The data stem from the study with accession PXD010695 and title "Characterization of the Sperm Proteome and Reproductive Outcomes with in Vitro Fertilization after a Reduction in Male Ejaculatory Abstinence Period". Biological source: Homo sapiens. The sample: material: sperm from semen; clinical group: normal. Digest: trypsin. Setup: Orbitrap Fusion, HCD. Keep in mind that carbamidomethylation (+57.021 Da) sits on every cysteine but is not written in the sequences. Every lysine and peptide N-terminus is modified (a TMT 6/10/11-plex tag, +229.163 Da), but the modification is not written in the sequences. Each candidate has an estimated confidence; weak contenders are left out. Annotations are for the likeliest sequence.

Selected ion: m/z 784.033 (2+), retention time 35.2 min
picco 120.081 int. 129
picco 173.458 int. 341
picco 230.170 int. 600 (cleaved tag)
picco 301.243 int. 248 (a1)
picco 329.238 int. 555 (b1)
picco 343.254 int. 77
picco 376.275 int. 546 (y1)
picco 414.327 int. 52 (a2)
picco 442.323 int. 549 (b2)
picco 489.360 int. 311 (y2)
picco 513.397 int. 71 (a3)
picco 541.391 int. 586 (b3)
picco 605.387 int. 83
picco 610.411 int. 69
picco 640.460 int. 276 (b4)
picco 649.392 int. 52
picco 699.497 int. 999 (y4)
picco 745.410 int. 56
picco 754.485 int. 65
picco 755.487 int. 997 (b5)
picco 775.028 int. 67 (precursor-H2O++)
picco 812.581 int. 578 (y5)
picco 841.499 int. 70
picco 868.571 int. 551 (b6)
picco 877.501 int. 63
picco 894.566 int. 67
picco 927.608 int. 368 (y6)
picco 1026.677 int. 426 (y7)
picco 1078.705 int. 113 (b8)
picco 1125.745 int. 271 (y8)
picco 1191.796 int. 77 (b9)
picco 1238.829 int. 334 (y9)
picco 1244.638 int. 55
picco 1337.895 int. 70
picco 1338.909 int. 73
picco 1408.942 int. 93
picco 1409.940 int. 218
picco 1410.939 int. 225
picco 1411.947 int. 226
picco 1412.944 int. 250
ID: VLVVDLPILK
Estimated probability: 99%
Other possibilities: n/a
Cleavages seen: 8 of 9; Source protein: Dynein axonemal heavy chain 10 (DNAH10, Q8IVF4); Organism: Homo sapiens